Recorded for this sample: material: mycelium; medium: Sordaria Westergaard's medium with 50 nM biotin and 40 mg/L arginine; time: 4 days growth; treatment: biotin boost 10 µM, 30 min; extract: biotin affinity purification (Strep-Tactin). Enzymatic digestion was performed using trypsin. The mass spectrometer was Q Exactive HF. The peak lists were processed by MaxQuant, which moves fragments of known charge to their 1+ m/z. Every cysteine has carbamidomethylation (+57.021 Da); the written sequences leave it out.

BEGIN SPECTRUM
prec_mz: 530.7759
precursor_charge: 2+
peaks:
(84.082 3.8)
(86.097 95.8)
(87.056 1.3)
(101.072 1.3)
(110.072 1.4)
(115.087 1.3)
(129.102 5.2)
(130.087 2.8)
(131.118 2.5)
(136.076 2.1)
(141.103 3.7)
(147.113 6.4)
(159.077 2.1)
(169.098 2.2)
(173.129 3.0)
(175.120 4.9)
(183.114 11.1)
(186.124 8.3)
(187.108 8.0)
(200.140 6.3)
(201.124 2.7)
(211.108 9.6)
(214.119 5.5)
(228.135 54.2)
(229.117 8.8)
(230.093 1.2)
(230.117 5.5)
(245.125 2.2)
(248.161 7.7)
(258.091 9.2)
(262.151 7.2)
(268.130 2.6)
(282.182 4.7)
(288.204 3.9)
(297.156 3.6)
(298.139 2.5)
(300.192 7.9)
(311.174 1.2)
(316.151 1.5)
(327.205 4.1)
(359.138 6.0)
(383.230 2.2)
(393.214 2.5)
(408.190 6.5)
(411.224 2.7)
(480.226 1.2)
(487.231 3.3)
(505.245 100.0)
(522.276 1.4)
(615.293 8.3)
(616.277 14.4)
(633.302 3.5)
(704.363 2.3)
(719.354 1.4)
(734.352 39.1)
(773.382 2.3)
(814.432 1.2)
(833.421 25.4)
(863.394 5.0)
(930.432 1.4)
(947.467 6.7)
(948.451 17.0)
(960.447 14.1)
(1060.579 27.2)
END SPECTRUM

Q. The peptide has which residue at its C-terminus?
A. Lysine, K.

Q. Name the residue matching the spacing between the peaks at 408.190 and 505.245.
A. The step is 97.055; proline (P) has residue mass 97.053 and matches it.

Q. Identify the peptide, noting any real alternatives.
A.
#1 INVTQPCTK - 0.99

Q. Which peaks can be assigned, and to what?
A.
84.08  imm K-NH3
86.10  imm L/I
87.06  imm N
101.07  imm Q
129.10  y1-H2O
130.09  y1-NH3
147.11  y1
173.13  internal VT-CO
183.11  internal VT-H2O
186.12  internal NV-CO
200.14  a2
201.12  internal VT
211.11  b2-NH3
214.12  internal NV
228.14  b2
248.16  y2
258.09  internal PC
327.21  b3
359.14  internal PCT
408.19  y3
411.22  b4-NH3
487.23  y4-H2O
505.25  y4
615.29  y5-H2O
616.28  y5-NH3
633.30  y5
734.35  y6
833.42  y7
930.43  y8-NH3
947.47  y8

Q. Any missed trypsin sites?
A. Missed sites: 0.

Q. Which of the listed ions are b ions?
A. b2 and b3.

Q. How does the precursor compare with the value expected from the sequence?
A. That is an error of -1.0 ppm, since the calculated m/z is 530.7764.